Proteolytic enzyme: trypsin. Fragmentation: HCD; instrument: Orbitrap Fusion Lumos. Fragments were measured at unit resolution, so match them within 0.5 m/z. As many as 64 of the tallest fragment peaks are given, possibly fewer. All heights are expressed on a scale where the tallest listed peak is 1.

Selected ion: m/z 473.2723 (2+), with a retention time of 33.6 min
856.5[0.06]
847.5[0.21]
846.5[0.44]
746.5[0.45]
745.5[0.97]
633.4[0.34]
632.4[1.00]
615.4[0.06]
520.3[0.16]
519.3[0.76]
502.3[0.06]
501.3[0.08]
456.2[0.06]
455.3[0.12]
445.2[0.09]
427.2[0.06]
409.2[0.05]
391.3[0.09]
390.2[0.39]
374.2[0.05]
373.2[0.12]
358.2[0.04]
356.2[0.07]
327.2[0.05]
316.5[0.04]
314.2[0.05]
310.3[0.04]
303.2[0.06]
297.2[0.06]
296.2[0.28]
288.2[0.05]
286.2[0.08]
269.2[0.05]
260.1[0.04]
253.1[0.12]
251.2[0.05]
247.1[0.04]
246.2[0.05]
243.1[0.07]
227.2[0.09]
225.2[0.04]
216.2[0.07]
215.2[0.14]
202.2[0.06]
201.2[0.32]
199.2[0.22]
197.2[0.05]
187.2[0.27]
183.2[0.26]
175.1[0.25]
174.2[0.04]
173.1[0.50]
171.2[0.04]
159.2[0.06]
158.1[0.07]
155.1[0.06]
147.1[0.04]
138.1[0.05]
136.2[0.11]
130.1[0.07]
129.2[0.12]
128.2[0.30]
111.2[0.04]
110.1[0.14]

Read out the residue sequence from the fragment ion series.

The precursor ion at m/z 473.2723 carries charge 2+, so its neutral mass is 944.530 Da.

Here is the y series, read from the C-terminus and starting from water plus a proton (19.018):
y1 175.1: +156.1 = R
y2 303.2: +128.1 = K/Q
y3 390.2: +87.0 = S
y4 519.3: +129.1 = E
y5 632.4: +113.1 = L/I
y6 745.5: +113.1 = L/I
y7 846.5: +101.0 = T
Step from the last y ion to MH+: 99.0 = V

b series (read from the N-terminus; start 1.007, a proton):
b2 201.2: +200.2 = possibly A + E, or L/I + S, or T + V (order not shown)
b3 314.2: +113.0 = L/I
b4 427.2: +113.0 = L/I

We match the spectrum to VTLLESQR, calculated mass 944.529 Da. The steps do not tell L from I or K from Q, so the letters chosen there are not shown by the ladders.

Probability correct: 0.99
Fragment assignments:
158.1 → y1-NH3
173.1 → a2
175.1 → y1
183.2 → b2-H2O
201.2 → b2
260.1 → y4++
286.2 → a3 or y2-NH3
296.2 → b3-H2O
303.2 → y2
314.2 → b3
373.2 → y3-NH3 or y6++
390.2 → y3
391.3 → y3 isotope
427.2 → b4
501.3 → y4-H2O
519.3 → y4
520.3 → y4 isotope
632.4 → y5
633.4 → y5 isotope
745.5 → y6
746.5 → y6 isotope
846.5 → y7
847.5 → y7 isotope